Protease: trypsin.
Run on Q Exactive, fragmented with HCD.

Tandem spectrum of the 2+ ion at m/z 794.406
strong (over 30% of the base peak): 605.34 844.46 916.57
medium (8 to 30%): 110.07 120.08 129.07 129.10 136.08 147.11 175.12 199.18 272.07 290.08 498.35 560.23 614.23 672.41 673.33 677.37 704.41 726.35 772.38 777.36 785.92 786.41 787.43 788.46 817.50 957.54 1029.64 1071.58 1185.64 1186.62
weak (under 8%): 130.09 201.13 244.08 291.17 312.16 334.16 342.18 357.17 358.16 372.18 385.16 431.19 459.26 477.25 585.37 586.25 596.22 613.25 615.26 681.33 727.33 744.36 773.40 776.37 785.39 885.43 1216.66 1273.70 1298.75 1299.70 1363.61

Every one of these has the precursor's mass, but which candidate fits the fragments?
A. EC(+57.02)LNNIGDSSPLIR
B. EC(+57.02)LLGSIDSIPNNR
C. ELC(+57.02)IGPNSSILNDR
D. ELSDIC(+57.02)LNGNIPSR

A fits best.

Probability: 0.99
Fragment ions: 844.46 is y8, 672.41 is y6, 1185.64 is y11, 957.54 is y9, 290.08 is b2, 175.12 is y1, 1071.58 is y10, 272.07 is b2-H2O, 787.43 is y7, 498.35 is y4, 614.23 is b5-NH3, 613.25 is b5-H2O, 385.16 is b3-H2O, 342.18 is internal LNN, 585.37 is y5, 785.39 is precursor-H2O^2+